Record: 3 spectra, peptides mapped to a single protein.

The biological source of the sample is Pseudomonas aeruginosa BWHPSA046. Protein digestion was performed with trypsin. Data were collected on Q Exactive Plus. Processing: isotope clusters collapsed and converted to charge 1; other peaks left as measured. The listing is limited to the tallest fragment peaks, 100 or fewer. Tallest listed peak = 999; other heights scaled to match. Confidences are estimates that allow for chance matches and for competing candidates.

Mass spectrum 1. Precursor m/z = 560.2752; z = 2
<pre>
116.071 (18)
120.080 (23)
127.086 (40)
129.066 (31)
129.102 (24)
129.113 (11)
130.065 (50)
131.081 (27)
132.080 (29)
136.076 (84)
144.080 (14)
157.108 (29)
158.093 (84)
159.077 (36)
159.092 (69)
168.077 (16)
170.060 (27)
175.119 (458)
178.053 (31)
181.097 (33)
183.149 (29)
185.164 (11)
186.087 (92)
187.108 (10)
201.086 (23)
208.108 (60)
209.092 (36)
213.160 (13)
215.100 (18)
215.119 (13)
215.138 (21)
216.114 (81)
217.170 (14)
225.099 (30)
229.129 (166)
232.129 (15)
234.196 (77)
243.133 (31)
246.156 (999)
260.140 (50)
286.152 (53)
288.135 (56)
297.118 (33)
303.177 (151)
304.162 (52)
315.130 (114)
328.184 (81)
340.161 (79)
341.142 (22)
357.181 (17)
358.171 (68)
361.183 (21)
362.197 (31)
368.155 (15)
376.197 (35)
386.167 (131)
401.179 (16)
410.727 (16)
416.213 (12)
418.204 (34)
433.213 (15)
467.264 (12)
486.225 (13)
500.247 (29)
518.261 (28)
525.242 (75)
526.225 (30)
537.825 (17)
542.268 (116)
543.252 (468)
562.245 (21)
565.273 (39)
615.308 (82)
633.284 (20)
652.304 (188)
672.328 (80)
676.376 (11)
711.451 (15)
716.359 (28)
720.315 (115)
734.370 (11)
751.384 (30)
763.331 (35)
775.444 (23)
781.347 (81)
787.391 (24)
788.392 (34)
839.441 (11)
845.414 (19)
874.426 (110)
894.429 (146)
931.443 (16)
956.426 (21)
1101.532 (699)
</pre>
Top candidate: QPLESFNER (very strong, 99%)
Matched peaks: 175.12 -> y1, 304.16 -> y2, 418.20 -> y3, 565.27 -> y4, 652.30 -> y5, 781.35 -> y6, 894.43 -> y7, 157.11 -> y1-H2O, 158.09 -> y1-NH3, 286.15 -> y2-H2O, 401.18 -> y3-NH3, 763.33 -> y6-H2O, 208.11 -> b2-H2O, 209.09 -> b2-NH3, 120.08 -> Imm-F, 129.11 -> Imm-R

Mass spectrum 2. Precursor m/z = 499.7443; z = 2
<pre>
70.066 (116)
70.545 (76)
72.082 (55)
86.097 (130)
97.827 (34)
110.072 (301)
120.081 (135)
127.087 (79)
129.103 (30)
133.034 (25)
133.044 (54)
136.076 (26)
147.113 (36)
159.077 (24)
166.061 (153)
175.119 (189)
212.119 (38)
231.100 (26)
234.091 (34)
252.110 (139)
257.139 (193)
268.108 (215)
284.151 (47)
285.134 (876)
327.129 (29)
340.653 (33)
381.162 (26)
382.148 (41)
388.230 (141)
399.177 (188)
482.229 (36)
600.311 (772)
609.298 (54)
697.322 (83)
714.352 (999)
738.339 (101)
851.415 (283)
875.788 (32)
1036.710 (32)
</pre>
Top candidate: FHNPDNVR (very strong, 99%)
Matched peaks: 175.12 -> y1, 388.23 -> y3, 600.31 -> y5, 714.35 -> y6, 851.42 -> y7, 285.13 -> b2, 399.18 -> b3, 697.32 -> y6-NH3, 381.16 -> b3-H2O, 382.15 -> b3-NH3, 257.14 -> a2, 252.11 -> internal-HN, 327.13 -> internal-NPD, 70.07 -> Imm-P, 72.08 -> Imm-V, 110.07 -> Imm-H, 120.08 -> Imm-F

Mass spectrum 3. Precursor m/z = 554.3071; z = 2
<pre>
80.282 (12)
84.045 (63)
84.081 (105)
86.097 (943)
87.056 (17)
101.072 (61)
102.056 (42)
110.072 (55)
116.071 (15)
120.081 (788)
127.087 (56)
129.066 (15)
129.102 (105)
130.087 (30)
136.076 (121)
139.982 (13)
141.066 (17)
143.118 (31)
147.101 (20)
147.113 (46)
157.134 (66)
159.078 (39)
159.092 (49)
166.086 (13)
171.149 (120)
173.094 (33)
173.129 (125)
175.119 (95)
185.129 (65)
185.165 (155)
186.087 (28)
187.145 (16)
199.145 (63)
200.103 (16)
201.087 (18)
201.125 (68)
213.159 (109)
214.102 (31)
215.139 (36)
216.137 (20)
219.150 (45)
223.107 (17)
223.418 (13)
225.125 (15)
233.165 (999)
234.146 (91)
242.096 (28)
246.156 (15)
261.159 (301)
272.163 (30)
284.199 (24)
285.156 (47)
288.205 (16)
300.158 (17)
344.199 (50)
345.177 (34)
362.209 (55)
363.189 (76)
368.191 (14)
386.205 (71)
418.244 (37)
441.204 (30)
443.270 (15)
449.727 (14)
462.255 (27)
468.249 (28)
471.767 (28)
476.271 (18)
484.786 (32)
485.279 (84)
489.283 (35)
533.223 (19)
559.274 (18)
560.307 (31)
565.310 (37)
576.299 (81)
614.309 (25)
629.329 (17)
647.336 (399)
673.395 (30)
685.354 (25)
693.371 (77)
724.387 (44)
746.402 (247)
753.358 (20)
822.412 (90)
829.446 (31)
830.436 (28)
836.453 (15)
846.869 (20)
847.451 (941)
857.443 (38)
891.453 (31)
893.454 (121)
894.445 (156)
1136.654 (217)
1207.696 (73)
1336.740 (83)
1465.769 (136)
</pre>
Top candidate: FITVANVESK (very strong, 99%)
Matched peaks: 147.11 -> y1, 234.15 -> y2, 363.19 -> y3, 462.26 -> y4, 576.30 -> y5, 647.34 -> y6, 746.40 -> y7, 847.45 -> y8, 261.16 -> b2, 362.21 -> b3, 129.10 -> y1-H2O, 130.09 -> y1-NH3, 216.14 -> y2-H2O, 345.18 -> y3-H2O, 559.27 -> y5-NH3, 829.45 -> y8-H2O, 830.44 -> y8-NH3, 471.77 -> y9-H2O²⁺, 344.20 -> b3-H2O, 443.27 -> b4-H2O, 629.33 -> b6-NH3, 857.44 -> b8-NH3, 233.17 -> a2, 173.13 -> internal-TV-CO, 186.09 -> internal-AN, 187.15 -> internal-IT-CO, 201.13 -> internal-TV, 215.14 -> internal-IT, 272.16 -> internal-TVA, 285.16 -> internal-VAN, 386.21 -> internal-TVAN, 84.05 -> Imm-E-H2O, 84.08 -> Imm-K-NH3, 86.10 -> Imm-L/I, 87.06 -> Imm-N, 102.06 -> Imm-E, 120.08 -> Imm-F

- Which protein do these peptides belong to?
  Glycine--tRNA ligase beta subunit (glyS, Q9I7B8).

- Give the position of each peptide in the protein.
  FHNPDNVR (187-194), FITVANVESK (296-305), QPLESFNER (335-343).

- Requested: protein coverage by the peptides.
  Sequence coverage: 27/684 residues, 4%.